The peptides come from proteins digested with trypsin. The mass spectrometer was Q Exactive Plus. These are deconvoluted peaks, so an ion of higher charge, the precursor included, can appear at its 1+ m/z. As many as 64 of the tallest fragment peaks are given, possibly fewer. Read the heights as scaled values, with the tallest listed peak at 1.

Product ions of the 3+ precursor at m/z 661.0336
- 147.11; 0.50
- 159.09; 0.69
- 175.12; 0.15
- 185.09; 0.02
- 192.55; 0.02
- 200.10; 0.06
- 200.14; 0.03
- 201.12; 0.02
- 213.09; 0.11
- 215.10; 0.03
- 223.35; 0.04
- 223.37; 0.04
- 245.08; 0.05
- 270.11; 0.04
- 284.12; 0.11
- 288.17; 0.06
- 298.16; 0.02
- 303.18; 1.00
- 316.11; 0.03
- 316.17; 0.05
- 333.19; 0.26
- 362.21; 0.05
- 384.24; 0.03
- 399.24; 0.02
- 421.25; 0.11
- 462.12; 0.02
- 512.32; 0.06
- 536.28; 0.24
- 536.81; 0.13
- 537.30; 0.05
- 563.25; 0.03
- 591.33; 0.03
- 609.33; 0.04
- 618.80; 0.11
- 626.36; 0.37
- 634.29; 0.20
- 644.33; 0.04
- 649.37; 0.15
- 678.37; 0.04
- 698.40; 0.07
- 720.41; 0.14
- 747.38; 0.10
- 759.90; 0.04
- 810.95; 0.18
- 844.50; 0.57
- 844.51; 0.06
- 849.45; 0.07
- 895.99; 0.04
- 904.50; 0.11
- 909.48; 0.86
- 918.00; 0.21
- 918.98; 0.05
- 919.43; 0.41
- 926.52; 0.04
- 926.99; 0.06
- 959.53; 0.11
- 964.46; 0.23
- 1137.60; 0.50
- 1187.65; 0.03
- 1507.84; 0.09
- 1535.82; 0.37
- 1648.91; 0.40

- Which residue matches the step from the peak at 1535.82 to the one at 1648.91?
  The residue mass of leucine or isoleucine (L/I) is 113.08, which matches the gap of 113.09.

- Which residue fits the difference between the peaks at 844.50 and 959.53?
  The match is aspartate (D): gap 115.03, residue mass 115.03.

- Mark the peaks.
  147.11: y1; 159.09: immonium W; 200.14: a2; 284.12: internal PAD; 316.17: y2-17; 333.19: y2; 362.21: b6(2+); 384.24: b3; 399.24: internal RLE; 512.32: internal LREI; 536.81: y8(2+); 609.33: b5-17; 626.36: b5; 678.37: y11(2+); 759.90: b13-17(2+); 844.50: y6; 909.48: b8; 918.00: b15(2+); 959.53: y7; 1137.60: b10; 1187.65: y9; 1535.82: b13; 1648.91: b14

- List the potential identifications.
  QVRLEPADLDLREIWK [secure]

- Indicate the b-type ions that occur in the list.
  b3, b5, b6, b8, b10, b13, b14 and b15.

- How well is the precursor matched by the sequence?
  The theoretical m/z is 661.0337, which gives an error of -0.1 ppm.

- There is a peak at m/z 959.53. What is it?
  Peak at m/z 959.53, assigned y7: the last 7 residues (DLREIWK), charge 1+.